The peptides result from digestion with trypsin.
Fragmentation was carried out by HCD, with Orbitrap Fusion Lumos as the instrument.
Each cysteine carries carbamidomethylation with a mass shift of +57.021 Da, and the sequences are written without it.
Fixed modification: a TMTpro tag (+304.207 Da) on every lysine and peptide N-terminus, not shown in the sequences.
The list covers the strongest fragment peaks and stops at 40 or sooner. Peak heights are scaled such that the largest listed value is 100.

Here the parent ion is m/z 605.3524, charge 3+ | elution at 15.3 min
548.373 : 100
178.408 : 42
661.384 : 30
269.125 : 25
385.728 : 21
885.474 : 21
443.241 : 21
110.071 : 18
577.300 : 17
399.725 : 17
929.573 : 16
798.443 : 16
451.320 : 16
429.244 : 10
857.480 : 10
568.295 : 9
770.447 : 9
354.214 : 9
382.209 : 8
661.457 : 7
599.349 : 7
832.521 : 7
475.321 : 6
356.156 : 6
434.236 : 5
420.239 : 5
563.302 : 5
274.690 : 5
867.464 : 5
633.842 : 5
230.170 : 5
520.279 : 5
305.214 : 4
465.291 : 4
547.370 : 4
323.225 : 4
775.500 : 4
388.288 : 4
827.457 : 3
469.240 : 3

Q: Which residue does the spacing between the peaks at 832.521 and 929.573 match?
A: The distance between the peaks is 97.052, which fits the residue mass of proline (P), 97.053.

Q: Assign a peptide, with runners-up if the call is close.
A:
1) GIEGHSPGNLPK - 0.99

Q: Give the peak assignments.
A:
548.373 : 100 y(2)
178.408 : 42 n/a
661.384 : 30 b(4)
269.125 : 25 int. PGN
385.728 : 21 n/a
885.474 : 21 b(6)
443.241 : 21 b(6)^2
110.071 : 18 Imm-H
577.300 : 17 b(9)^2
399.725 : 17 b(5)^2
929.573 : 16 y(6)
798.443 : 16 b(5)
451.320 : 16 y(1)
429.244 : 10 n/a
857.480 : 10 a(6)
568.295 : 9 b(9)-H2O^2
770.447 : 9 a(5)
354.214 : 9 n/a
382.209 : 8 int. PGNL
661.457 : 7 y(3)
599.349 : 7 p-H2O^3
832.521 : 7 y(5)
475.321 : 6 b(2)
356.156 : 6 int. SPGN
434.236 : 5 b(6)-H2O^2
420.239 : 5 n/a
563.302 : 5 n/a
274.690 : 5 y(2)^2
867.464 : 5 b(6)-H2O
633.842 : 5 b(10)^2
230.170 : 5 n/a
520.279 : 5 b(8)^2
305.214 : 4 whole tag
465.291 : 4 y(6)^2
547.370 : 4 n/a
323.225 : 4 n/a
775.500 : 4 y(4)
388.288 : 4 n/a
827.457 : 3 n/a
469.240 : 3 n/a

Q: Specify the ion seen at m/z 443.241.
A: The peak at m/z 443.241 is b(6)^2: the first 6 residues (GIEGHS), charge 2+.

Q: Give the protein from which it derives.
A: Zinc finger C2HC domain-containing protein 1A (ZC2HC1A, Q96GY0), residues 287 to 298.

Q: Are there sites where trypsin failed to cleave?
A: There are none.

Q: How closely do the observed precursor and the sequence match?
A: Using the theoretical m/z of 605.3521, one obtains an error of +0.6 ppm.